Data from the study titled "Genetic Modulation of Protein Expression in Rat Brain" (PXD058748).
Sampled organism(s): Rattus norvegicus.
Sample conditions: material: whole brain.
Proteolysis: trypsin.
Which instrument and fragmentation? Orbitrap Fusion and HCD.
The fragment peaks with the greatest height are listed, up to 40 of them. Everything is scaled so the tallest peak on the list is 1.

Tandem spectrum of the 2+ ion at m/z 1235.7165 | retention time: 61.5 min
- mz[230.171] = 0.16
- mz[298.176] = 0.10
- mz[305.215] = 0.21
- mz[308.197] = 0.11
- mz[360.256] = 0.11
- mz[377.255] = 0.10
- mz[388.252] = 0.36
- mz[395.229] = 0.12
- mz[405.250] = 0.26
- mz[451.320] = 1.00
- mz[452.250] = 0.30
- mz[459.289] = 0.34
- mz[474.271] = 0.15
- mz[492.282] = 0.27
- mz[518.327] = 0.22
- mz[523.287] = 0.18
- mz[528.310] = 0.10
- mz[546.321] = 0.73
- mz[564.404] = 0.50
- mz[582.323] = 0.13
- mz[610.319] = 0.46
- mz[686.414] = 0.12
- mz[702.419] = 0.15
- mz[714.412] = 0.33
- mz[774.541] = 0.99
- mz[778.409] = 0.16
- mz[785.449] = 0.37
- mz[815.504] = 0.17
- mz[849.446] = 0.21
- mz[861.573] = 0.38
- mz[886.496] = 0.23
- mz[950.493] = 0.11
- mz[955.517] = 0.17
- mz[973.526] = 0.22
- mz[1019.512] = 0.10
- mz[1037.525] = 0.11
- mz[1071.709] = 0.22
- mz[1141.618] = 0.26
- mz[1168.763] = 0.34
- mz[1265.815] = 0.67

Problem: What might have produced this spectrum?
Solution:
1) (tmtpro)-M(ox)ASPAATSPAPPPISPIIK(tmtpro)	high, 99%

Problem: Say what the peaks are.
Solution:
298.176,int PIS
305.215,cleaved tag
308.197,int PPI
395.229,int PPIS
405.250,int PPPI
451.320,y1
452.250,b1
459.289,b2-CH4SO
492.282,int PPPIS
523.287,b2
546.321,b3-CH4SO
564.404,y2
582.323,a3
610.319,b3
714.412,b5-CH4SO
774.541,y4
778.409,b5
785.449,b6-CH4SO
849.446,b6
861.573,y5
886.496,b7-CH4SO
950.493,b7
973.526,b8-CH4SO
1019.512,b8-H2O
1037.525,b8
1071.709,y7
1141.618,b10-CH4SO
1168.763,y8
1265.815,y9

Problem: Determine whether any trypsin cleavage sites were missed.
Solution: No, none.